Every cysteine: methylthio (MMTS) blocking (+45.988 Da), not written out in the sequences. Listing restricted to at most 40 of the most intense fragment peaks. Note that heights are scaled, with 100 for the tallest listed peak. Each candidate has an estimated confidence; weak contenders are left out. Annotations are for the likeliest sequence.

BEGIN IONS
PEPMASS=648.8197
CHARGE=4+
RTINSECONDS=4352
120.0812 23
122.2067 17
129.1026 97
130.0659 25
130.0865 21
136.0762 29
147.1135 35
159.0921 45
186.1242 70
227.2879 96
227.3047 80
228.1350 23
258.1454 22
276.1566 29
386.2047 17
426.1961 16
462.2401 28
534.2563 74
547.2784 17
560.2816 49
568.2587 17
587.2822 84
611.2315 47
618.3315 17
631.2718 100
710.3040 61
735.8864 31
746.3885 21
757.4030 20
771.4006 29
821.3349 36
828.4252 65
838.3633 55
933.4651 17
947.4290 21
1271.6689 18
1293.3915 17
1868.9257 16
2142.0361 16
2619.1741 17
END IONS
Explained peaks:
ion	m/z
y1-H2O	129.1026
y1-NH3	130.0865
immonium Y	136.0762
y1	147.1135
immonium W	159.0921
y2-H2O	258.1454
y2	276.1566
b4	386.2047
y3	462.2401
y4	611.2315
y5	710.3040
b14 2+	735.8864
b15 2+	771.4006
y6-NH3	821.3349
b16 2+	828.4252
y6	838.3633
ID: AEGKPYDKPNIVTGANVQVCWEK
Reliability: 90%
Runners-up: nothing close
Modifications: only the fixed ones
Calculated mass: 2591.2512 Da
Precursor error: -0.6 ppm
Share of listed intensity explained: 43%
Cleavages seen: 10 of 22
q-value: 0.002
Source protein: Glutamate decarboxylase 2 (GAD2, Q42472)
Protein positions: 146-168
Protein's organism: Arabidopsis thaliana
Stretches of unproven order: A1-K4, P5-G14

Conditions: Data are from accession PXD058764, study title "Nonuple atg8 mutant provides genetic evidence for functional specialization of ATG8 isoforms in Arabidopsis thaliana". The sample was sourced from Arabidopsis thaliana. Conditions of this sample: strain: Col-0; material: seedlings, 7-day-old; extract: streptavidin pull-down of biotinylated proteins, on-bead trypsin digest. enzyme=trypsin. The instrument in this experiment was Orbitrap Exploris 480; ions were fragmented by HCD.